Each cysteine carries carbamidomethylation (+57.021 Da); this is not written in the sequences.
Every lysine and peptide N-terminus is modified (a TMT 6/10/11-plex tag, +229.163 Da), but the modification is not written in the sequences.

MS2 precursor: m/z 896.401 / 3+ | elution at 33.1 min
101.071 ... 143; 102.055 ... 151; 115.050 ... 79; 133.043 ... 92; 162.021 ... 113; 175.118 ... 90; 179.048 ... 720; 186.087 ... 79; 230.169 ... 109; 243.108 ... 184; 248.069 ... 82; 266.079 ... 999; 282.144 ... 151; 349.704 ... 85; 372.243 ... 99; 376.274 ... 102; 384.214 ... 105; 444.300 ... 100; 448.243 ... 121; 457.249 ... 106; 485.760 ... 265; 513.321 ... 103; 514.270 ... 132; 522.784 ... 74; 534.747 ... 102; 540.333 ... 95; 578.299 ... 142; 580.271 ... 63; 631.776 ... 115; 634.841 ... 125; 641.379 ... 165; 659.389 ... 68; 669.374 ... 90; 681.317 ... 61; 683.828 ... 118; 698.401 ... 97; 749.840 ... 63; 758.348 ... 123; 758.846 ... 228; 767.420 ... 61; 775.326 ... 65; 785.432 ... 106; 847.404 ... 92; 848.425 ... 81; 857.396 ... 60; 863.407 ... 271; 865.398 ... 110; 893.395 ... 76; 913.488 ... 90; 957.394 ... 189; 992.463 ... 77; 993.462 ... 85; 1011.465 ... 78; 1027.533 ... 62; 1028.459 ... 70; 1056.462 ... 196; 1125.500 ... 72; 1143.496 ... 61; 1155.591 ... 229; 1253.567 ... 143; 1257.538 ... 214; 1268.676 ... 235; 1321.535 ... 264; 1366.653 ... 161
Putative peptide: TLS(+79.97)QGSQGGQLPPSPSNTM(+15.99)EVSC
Estimated probability: 85%
Other candidates: TLSQGS(+79.97)QGGQLPPSPSNTM(+15.99)EVSC, 10%
Modifications: phosphorylation on S3 and oxidation on M19
Molecular formula: C103[13C]4H177N29[15N]O44PS2
Calculated mass: 2686.1819 Da
Intensity explained: 57%
Bonds covered: 7 of 22
Protein match: Protein NDRG2 (ndrg2, Q5PR98)
Protein's organism: Danio rerio
Order taken from the database: T1-L2, S3-Q7, P12-V21
Assignments under the best match:
101.071 ... 143 imm Q; 102.055 ... 151 imm E; 115.050 ... 79 int. GG; 133.043 ... 92 imm C(cam); 162.021 ... 113 n/a; 175.118 ... 90 n/a; 179.048 ... 720 y1; 186.087 ... 79 int. QG; 230.169 ... 109 cleaved tag; 243.108 ... 184 int. QGG; 248.069 ... 82 y2-H2O; 266.079 ... 999 y2; 282.144 ... 151 int. PPS; 349.704 ... 85 n/a; 372.243 ... 99 n/a; 376.274 ... 102 n/a; 384.214 ... 105 n/a; 444.300 ... 100 b2; 448.243 ... 121 n/a; 457.249 ... 106 n/a; 485.760 ... 265 n/a; 513.321 ... 103 b3-H3PO4; 514.270 ... 132 n/a; 522.784 ... 74 n/a; 534.747 ... 102 n/a; 540.333 ... 95 n/a; 578.299 ... 142 n/a; 580.271 ... 63 int. PPSPSN; 631.776 ... 115 n/a; 634.841 ... 125 n/a; 641.379 ... 165 b4-H3PO4; 659.389 ... 68 n/a; 669.374 ... 90 n/a; 681.317 ... 61 n/a; 683.828 ... 118 n/a; 698.401 ... 97 b5-H3PO4; 749.840 ... 63 n/a; 758.348 ... 123 n/a; 758.846 ... 228 n/a; 767.420 ... 61 n/a; 775.326 ... 65 n/a; 785.432 ... 106 b6-H3PO4; 847.404 ... 92 n/a; 848.425 ... 81 n/a; 857.396 ... 60 n/a; 863.407 ... 271 n/a; 865.398 ... 110 b6-H2O; 893.395 ... 76 n/a; 913.488 ... 90 b7-H3PO4; 957.394 ... 189 n/a; 992.463 ... 77 n/a; 993.462 ... 85 b7-H2O; 1011.465 ... 78 b7; 1027.533 ... 62 b9-H3PO4; 1028.459 ... 70 n/a; 1056.462 ... 196 n/a; 1125.500 ... 72 b9; 1143.496 ... 61 n/a; 1155.591 ... 229 b10-H3PO4; 1253.567 ... 143 b10; 1257.538 ... 214 y12-CH4SO; 1268.676 ... 235 b11-H3PO4; 1321.535 ... 264 y12; 1366.653 ... 161 b11

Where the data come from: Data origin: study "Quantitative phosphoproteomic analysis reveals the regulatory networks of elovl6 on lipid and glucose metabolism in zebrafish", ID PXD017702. Species: Danio rerio. Liver lysis in 8 M urea, trypsin digestion, TMT labelling and pooling, high-pH reverse-phase fractionation into 6 fractions, IMAC phosphopeptide enrichment; nanoLC (EASY-nLC 1000) Q Exactive Plus DDA, HCD. Sample details: material: liver; extract: IMAC phosphopeptide enrichment; tmt mix: wild type and elovl6 knockout livers. Digest: trypsin. Fragment spectra were generated by HCD and measured on Q Exactive Plus.